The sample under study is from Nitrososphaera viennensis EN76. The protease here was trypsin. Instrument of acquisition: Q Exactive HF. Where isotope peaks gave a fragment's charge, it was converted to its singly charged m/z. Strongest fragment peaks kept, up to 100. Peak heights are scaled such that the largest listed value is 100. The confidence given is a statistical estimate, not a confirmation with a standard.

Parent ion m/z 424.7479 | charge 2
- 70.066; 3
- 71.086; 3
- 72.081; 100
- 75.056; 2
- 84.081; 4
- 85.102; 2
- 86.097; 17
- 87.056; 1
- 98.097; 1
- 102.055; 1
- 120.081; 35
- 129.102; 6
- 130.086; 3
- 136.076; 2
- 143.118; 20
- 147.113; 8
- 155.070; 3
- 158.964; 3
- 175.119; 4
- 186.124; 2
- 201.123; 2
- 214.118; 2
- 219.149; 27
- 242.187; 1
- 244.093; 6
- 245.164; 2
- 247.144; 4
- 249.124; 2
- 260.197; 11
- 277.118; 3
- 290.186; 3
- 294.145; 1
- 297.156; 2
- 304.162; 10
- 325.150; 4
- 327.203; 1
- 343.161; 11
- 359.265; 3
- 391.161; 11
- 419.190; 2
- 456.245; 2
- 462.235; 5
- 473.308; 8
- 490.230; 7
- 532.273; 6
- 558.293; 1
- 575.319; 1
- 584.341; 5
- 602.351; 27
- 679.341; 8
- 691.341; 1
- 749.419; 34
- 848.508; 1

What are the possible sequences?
{"VFENVLK": 0.99}

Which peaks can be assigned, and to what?
72.081 is imm V; 84.081 is imm K-NH3; 86.097 is imm L/I; 87.056 is imm N; 102.055 is imm E; 120.081 is imm F; 129.102 is y1-H2O; 130.086 is y1-NH3; 147.113 is y1; 186.124 is int. NV-CO; 214.118 is int. NV; 219.149 is a2; 242.187 is y2-H2O; 244.093 is int. EN; 247.144 is b2; 249.124 is int. FE-CO; 260.197 is y2; 277.118 is int. FE; 325.150 is int. ENV-H2O; 327.203 is int. NVL; 343.161 is int. ENV; 359.265 is y3; 391.161 is int. FEN; 456.245 is int. ENVL; 462.235 is a4; 473.308 is y4; 490.230 is b4; 584.341 is y5-H2O; 602.351 is y5; 749.419 is y6

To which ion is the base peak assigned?
m/z 72.081: imm V, the immonium ion of valine.